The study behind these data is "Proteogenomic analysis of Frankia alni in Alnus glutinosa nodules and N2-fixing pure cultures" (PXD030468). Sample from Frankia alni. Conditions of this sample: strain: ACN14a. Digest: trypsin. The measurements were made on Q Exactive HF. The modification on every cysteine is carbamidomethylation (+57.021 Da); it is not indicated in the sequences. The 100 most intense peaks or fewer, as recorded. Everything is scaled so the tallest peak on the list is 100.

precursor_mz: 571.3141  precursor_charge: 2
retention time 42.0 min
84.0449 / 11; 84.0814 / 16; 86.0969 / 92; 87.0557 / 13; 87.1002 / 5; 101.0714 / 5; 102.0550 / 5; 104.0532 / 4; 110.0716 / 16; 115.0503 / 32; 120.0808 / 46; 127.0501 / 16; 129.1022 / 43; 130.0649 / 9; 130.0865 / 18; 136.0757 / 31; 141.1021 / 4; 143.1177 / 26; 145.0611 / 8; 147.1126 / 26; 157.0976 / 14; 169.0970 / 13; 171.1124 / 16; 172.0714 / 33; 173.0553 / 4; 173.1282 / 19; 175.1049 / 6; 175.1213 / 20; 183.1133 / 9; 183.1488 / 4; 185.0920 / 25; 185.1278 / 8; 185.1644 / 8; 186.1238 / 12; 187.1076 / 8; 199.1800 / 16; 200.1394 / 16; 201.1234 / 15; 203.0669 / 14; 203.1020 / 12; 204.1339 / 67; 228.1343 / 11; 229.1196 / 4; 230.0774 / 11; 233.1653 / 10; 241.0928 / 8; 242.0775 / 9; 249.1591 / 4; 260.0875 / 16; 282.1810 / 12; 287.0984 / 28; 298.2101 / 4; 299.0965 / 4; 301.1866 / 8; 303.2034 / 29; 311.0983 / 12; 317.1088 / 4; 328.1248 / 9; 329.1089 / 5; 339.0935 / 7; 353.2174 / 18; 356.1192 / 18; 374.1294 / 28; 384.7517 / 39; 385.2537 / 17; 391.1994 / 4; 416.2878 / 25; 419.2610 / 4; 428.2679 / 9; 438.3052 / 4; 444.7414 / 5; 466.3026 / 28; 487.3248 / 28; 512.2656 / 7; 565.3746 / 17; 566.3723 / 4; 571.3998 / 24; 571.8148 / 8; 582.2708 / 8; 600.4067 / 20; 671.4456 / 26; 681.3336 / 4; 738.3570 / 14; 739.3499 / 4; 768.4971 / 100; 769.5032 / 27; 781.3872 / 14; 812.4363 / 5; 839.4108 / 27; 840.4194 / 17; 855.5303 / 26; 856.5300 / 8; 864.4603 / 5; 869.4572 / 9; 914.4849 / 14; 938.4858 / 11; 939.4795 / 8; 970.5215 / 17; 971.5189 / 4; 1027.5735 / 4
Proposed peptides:
#1 GGGDSPALALVGK (0.99)
PTMs: none
Calculated monoisotopic mass: 1140.6139 Da
Backbone bonds with an ion: 11 of 12
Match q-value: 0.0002
Organism: Frankia alni
Neutral mass: 1140.614 Da
Order not shown by the fragments: none
Explained peaks: 147.1126 = y1 | 204.1339 = y2 | 303.2034 = y3 | 416.2878 = y4 | 487.3248 = y5 | 600.4067 = y6 | 671.4456 = y7 | 768.4971 = y8 | 384.7517 = y8^2+ | 855.5303 = y9 | 428.2679 = y9^2+ | 1027.5735 = y11 | 115.0503 = b2 | 172.0714 = b3 | 287.0984 = b4 | 374.1294 = b5 | 938.4858 = b11 | 129.1022 = y1-H2O | 130.0865 = y1-NH3 | 186.1238 = y2-H2O | 187.1076 = y2-NH3 | 419.2610 = y9-H2O^2+ | 356.1192 = b5-H2O | 87.0557 = a2 | 141.1021 = int PA-CO | 145.0611 = int GD-CO | 157.0976 = int VG | 169.0970 = int PA | 173.0553 = int GD | 185.0920 = int SP | 185.1278 = int AL | 203.0669 = int DS | 230.0774 = int GGD | 242.0775 = int GDS-H2O | 260.0875 = int GDS | 282.1810 = int PAL | 298.2101 = int LAL | 317.1088 = int GGDS | 353.2174 = int PALA | 466.3026 = int PALAL | 84.0814 = immonium K-NH3 | 86.0969 = immonium L/I | 87.1002 = immonium L/I isotope | 385.2537 = y8^2+ isotope | 769.5032 = y8 isotope | 856.5300 = y9 isotope